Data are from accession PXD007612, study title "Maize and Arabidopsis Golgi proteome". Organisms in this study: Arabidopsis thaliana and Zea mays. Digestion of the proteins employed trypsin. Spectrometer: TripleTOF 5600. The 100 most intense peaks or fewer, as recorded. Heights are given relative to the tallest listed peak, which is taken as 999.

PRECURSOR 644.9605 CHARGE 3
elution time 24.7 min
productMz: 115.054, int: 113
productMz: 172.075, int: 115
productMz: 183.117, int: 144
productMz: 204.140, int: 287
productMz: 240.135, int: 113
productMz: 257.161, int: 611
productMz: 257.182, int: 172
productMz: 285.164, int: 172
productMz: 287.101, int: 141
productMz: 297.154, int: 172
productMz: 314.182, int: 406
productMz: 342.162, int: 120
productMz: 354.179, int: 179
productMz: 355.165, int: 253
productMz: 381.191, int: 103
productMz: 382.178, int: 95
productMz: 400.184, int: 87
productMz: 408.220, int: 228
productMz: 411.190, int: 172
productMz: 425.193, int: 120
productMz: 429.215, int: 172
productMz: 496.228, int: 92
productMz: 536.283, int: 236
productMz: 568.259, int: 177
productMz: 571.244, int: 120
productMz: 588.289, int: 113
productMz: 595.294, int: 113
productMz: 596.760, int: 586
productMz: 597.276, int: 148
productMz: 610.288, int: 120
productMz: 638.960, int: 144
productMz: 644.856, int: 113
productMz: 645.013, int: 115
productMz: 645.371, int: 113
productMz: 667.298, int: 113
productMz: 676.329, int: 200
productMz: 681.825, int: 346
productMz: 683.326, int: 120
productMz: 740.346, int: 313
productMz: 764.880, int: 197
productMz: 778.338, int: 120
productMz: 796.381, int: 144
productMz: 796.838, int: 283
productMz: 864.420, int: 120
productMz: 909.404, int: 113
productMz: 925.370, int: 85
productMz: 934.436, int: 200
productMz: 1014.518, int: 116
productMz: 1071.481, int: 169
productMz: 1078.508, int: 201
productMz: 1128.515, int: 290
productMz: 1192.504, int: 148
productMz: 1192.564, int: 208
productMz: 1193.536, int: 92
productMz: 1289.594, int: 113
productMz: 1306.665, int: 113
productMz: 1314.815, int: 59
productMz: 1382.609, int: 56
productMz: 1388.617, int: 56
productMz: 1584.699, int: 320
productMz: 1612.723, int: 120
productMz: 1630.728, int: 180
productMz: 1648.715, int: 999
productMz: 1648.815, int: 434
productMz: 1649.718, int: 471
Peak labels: b2 115.05, b3 172.08, y2 204.14, y5++ 240.14, a4 257.16, b4 285.16, internal GGGD 287.10, y7++ 342.16, b6-H2O 381.19, y4 408.22, y6 536.28, y13++ 568.26, b8 571.24, b16-H2O++ 588.29, y14++ 596.76, b16++ 597.28, b9-H2O 610.29, precursor-H2O+++ 638.96, y16++ 681.83, y7 683.33, y8 740.35, y19++ 796.38, y10 934.44, y12 1078.51, y14-CH4SO 1128.52, y14 1192.50, b16 1193.54, y20-H2O 1630.73, y20 1648.72, y20 M+1 1649.72
Candidates:
1. GGGLGGGDGLGGGSGHGM[Oxidation]GAGFGK (prob. 99%)
PTMs: oxidation on M18
Chemical formula: C78H121N27O29S
Matched intensity: 56%
Bond coverage: 15 of 23
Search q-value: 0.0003
Protein match: Maternally expressed gene4 (ZEAMMB73_Zm00001d019541, A0A1D6HYA4)
Position in protein: 177-200
Order taken from the database: G6-D8, G9-L10, G13-S14, G15-H16, G21-F22, G23-K24